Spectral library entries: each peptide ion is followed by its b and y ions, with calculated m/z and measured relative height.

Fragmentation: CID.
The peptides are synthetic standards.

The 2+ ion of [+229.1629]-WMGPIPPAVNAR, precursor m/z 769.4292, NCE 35
360.199, 2.0 y3+
416.250, 46.0 b1+
459.267, 1.0 y4+
530.305, 3.0 y5+
547.290, 41.0 b2+
561.808, 1.0 y11++
604.311, 32.0 b3+
627.357, 8.0 y6+
701.364, 9.0 b4+
724.410, 100.0 y7+
814.448, 70.0 b5+
837.494, 4.0 y8+
911.501, 1.0 b6+
934.547, 44.0 y9+
991.568, 80.0 y10+
1008.554, 1.0 b7+
1079.591, 4.0 b8+
1122.609, 61.0 y11+
1178.659, 5.0 b9+
1292.702, 2.0 b10+
1363.739, 5.0 b11+

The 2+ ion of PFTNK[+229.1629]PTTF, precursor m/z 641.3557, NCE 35
245.128, 6.0 b2+
267.134, 7.0 y2+
346.176, 4.0 b3+
368.182, 1.0 y3+
409.242, 9.0 b5++
411.750, 2.0 y5++
457.768, 7.0 b6++
460.219, 4.0 b4+
465.234, 57.0 y4+
508.292, 8.0 b7++
519.295, 5.0 y7++
558.816, 44.0 b8++
592.829, 7.0 y8++
817.477, 100.0 b5+
822.492, 10.0 y5+
936.535, 12.0 y6+
1015.577, 2.0 b7+
1037.583, 26.0 y7+
1184.651, 2.0 y8+

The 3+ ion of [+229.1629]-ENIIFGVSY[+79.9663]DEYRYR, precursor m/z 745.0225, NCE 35
247.645, 4.0 y3++
329.177, 37.0 y4++
338.182, 23.0 y2+
359.213, 9.0 b1+
393.698, 50.0 y5++
451.212, 25.0 y6++
473.256, 35.0 b2+
494.283, 10.0 y3+
572.727, 7.0 y7++
586.340, 95.0 b3+
616.243, 22.0 y8++
657.347, 13.0 y4+
665.777, 14.0 y9++
694.288, 43.0 y10++
699.424, 100.0 b4+
767.822, 38.0 y11++
786.389, 12.0 y5+
824.364, 13.0 y12++
846.492, 35.0 b5+
880.906, 9.0 y13++
901.416, 4.0 y6+
903.514, 69.0 b6+
937.927, 12.0 y14++
948.443, 62.0 b13++
1002.582, 28.0 b7+
1029.974, 23.0 b14++
1089.614, 6.0 b8+
1144.446, 18.0 y7+
1231.478, 33.0 y8+
1330.546, 9.0 y9+
1332.644, 10.0 b9+
1387.568, 13.0 y10+
1447.671, 15.0 b10+
1534.636, 9.0 y11+
1576.713, 7.0 b11+

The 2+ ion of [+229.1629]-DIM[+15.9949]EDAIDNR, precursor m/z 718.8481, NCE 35
289.162, 76.0 y2+
345.197, 12.0 b1+
404.189, 3.0 y3+
458.281, 6.0 b2+
588.310, 84.0 y5+
605.317, 2.0 b3+
703.337, 12.0 y6+
734.359, 5.0 b4+
832.380, 4.0 y7+
849.386, 64.0 b5+
920.423, 7.0 b6+
979.415, 4.0 y8+
1033.507, 11.0 b7+
1092.499, 7.0 y9+
1148.534, 100.0 b8+
1262.577, 3.0 b9+

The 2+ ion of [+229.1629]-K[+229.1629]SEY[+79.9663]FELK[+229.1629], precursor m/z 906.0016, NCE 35
376.276, 49.0 y1+
383.239, 3.0 y4++
489.360, 50.0 y2+
504.754, 2.0 y5++
587.428, 81.0 b1+
597.304, 2.0 b5++
618.402, 10.0 y3+
661.825, 7.0 b6++
674.460, 21.0 b2+
718.367, 7.0 b7++
765.471, 19.0 y4+
803.503, 23.0 b3+
1008.500, 30.0 y5+
1046.532, 7.0 b4+
1137.543, 5.0 y6+
1193.601, 10.0 b5+
1224.575, 100.0 y7+
1322.643, 51.0 b6+
1435.727, 40.0 b7+

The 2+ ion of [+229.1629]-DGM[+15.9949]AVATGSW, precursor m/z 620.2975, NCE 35
205.097, 18.7 y1+
292.129, 9.3 y2+
345.197, 25.3 b1+
349.151, 14.7 y3+
402.219, 2.7 b2+
450.198, 34.7 y4+
521.235, 57.3 y5+
549.254, 46.7 b3+
691.341, 8.0 y7+
719.360, 100.0 b5+
790.397, 69.3 b6+
838.376, 2.7 y8+
891.444, 41.3 b7+
895.398, 4.0 y9+
948.466, 18.7 b8+
1035.498, 38.7 b9+

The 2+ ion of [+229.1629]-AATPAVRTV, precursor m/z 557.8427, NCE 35
219.134, 3.0 y2+
273.174, 8.0 y5++
301.207, 16.0 b1+
321.700, 3.0 y6++
372.244, 19.0 b2+
375.235, 3.0 y3+
407.743, 1.0 y8++
448.779, 100.0 b7++
473.292, 38.0 b3+
474.303, 8.0 y4+
499.303, 21.0 b8++
545.341, 2.0 y5+
641.382, 36.0 b5+
642.393, 45.0 y6+
740.450, 29.0 b6+
743.441, 18.0 y7+
814.478, 31.0 y8+